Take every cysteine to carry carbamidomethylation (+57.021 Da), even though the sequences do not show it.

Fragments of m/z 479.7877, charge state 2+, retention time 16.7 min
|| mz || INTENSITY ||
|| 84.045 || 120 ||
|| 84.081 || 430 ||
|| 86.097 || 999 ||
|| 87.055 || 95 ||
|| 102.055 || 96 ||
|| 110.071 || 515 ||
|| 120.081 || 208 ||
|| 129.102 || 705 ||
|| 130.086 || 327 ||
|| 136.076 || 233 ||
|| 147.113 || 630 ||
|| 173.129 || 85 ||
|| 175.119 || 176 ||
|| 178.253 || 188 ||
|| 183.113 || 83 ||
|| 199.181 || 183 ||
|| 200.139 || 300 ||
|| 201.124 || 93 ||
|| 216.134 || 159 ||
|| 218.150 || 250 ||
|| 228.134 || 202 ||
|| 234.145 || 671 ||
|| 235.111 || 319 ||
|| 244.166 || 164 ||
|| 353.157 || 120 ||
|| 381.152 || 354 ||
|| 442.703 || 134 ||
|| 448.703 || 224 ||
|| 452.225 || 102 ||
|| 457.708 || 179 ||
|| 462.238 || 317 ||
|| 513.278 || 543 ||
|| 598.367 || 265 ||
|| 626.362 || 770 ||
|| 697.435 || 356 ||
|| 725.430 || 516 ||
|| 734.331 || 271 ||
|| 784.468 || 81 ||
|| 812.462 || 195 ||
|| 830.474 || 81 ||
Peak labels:
| m/z | ion |
|---|---|
| 147.113 | y1 +K |
| 234.145 | y2 +S |
| 513.278 | b4 |
| 626.362 | b5 +I |
| 725.430 | b6 +V |
| 812.462 | b7 +S |
| 129.102 | y1-H2O |
| 130.086 | y1-NH3 |
| 216.134 | y2-H2O |
| 598.367 | a5 |
| 697.435 | a6 |
| 784.468 | a7 |
| 200.139 | NI-CO internal |
| 228.134 | NI internal |
| 84.045 | imm(E-H2O) |
| 84.081 | imm(K-NH3) |
| 86.097 | imm(L/I) |
| 87.055 | imm(N) |
| 102.055 | imm(E) |
Sequence: RLENIVSK, high, 98%
Chemical formula: C41H75N13O13 | Calculated mass: 957.5607 Da | Backbone bonds with an ion: 4 of 7 | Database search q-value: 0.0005 | Protein match: Nostrin (NOSTRIN, Q8IVI9) | Observed mass: 957.561 Da

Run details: The material is from Homo sapiens. The digestion used trypsin. The fragmentation method was HCD, and the measurements were made on Orbitrap Fusion Lumos.